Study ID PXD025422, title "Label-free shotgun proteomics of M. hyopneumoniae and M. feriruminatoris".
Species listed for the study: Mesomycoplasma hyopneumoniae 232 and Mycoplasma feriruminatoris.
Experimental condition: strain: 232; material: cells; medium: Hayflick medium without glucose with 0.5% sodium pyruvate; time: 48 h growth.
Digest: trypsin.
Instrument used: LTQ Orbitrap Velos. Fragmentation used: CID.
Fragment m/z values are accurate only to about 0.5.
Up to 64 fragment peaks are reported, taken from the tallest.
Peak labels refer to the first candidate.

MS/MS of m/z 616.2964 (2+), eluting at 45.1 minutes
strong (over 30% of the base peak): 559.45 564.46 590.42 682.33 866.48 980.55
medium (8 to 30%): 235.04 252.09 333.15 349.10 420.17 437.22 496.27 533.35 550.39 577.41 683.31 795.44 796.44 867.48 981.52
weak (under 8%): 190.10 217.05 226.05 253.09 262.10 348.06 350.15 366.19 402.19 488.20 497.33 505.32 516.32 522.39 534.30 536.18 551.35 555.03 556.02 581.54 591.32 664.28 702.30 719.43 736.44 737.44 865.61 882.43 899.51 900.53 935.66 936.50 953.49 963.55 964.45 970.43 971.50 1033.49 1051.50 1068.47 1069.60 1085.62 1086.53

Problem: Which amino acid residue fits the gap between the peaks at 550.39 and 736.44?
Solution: The match is tryptophan (W): gap 186.05, residue mass 186.08.

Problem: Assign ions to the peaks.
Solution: y2 = 262.10, y3 = 333.15, y4 = 496.27, y5 = 682.33, y6 = 795.44, y7 = 866.48, y8 = 980.55, y9++ = 559.45, b2 = 252.09, b3 = 366.19, b4 = 437.22, b5 = 550.39, b6 = 736.44, b7 = 899.51, b8 = 970.43, b9 = 1085.62, y5-H2O = 664.28, y8-NH3 = 963.55, b2-NH3 = 235.04, b3-NH3 = 349.10, b4-NH3 = 420.17, b5-NH3 = 533.35, b6-NH3 = 719.43, b7-NH3 = 882.43, b8-NH3 = 953.49, b9-NH3 = 1068.47, y4 isotope = 497.33, b5-NH3 isotope = 534.30, b5 isotope = 551.35, y5 isotope = 683.31, b6 isotope = 737.44, y6 isotope = 796.44, y7 isotope = 867.48, b7 isotope = 900.53, y8-NH3 isotope = 964.45, b8 isotope = 971.50, y8 isotope = 981.52, b9-NH3 isotope = 1069.60, b9 isotope = 1086.53

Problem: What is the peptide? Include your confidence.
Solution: NHNAIWYADK
How sure: 99%

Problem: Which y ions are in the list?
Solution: y2, y3, y4, y5, y6, y7, y8 and y9.